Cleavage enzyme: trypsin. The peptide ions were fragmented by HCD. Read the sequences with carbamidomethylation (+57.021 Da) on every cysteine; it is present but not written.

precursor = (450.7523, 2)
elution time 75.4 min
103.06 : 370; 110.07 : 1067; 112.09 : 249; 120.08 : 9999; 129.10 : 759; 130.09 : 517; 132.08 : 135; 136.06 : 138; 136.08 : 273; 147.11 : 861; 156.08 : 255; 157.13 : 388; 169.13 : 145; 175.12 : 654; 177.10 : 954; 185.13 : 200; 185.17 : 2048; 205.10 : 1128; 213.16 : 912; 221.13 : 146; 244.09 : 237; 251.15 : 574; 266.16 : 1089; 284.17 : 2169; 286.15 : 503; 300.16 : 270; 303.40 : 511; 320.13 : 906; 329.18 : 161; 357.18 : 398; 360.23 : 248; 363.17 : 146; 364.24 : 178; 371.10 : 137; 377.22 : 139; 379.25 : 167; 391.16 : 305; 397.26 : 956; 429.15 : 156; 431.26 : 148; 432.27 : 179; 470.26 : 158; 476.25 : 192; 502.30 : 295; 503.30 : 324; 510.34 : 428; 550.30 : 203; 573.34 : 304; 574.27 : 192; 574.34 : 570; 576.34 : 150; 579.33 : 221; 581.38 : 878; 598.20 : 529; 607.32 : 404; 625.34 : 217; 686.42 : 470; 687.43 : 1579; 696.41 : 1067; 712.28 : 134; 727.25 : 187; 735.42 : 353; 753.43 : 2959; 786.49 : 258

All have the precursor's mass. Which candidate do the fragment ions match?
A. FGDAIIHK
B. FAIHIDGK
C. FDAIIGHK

Option A.

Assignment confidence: 0.99
Ion assignments: {"y1": 147.11, "y2": 284.17, "y3": 397.26, "y4": 510.34, "y5": 581.38, "y6": 696.41, "y7": 753.43, "y7 2+": 377.22, "b2": 205.10, "b3": 320.13, "b4": 391.16, "y1-H2O": 129.10, "y1-NH3": 130.09, "y2-H2O": 266.16, "y3-H2O": 379.25, "y7-H2O": 735.42, "a2": 177.10, "a4": 363.17, "internal AI-CO": 157.13, "internal AI": 185.13, "internal GDA": 244.09, "internal IH": 251.15, "internal DAI": 300.16, "internal GDAI": 357.18, "internal IIH": 364.24, "imm. H": 110.07, "imm. F": 120.08}